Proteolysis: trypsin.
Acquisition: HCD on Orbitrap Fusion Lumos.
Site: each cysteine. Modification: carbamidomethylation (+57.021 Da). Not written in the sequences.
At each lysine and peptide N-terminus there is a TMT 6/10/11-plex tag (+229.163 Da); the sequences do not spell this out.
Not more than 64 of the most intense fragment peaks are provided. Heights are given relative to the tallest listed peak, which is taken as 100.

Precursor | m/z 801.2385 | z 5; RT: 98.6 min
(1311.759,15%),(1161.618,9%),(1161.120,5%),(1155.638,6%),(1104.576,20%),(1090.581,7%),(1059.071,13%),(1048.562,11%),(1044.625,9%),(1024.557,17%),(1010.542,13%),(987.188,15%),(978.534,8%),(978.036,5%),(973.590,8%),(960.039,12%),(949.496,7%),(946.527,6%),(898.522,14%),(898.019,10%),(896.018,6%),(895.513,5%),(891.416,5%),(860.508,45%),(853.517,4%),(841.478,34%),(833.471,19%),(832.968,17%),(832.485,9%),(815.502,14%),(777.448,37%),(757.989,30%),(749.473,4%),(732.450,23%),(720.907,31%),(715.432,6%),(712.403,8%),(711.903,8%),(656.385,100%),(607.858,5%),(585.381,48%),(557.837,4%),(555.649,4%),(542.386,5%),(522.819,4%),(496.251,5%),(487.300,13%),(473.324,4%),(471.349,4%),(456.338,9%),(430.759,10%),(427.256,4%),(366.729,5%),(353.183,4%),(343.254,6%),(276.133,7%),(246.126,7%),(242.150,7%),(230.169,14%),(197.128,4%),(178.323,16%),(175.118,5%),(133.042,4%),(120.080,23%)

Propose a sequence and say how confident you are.
LLEFQLALKDCEECIQLEPTFIKGYTR, confident, 99%

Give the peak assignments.
175.118: y1, 496.251: y4, 853.517: y5, 427.256: y5(2+), 607.858: y8(2+), 1311.759: y9, 656.385: y9(2+), 720.907: y10(2+), 777.448: y11(2+), 841.478: y12(2+), 898.019: y13(2+), 978.036: y14(2+), 343.254: b1, 456.338: b2, 585.381: b3, 732.450: b4, 860.508: b5, 973.590: b6, 1044.625: b7, 757.989: b9(2+), 815.502: b10(2+), 895.513: b11(2+), 960.039: b12(2+), 1024.557: b13(2+), 1104.576: b14(2+), 1161.120: b15(2+), 711.903: y10-H2O(2+), 832.968: y12-NH3(2+), 749.473: b9-NH3(2+), 242.150: int. QL, 276.133: int. FQ, 471.349: int. LK, 542.386: int. ALK, 120.080: F immonium, 133.042: C(cam) immonium, 230.169: intact tag, 712.403: y10-H2O(2+) isotope, 833.471: y12-NH3(2+) isotope, 896.018: b11(2+) isotope, 898.522: y13(2+) isotope, 978.534: y14(2+) isotope, 1161.618: b15(2+) isotope

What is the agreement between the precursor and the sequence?
A theoretical m/z of 801.2396 puts the error at -1.3 ppm.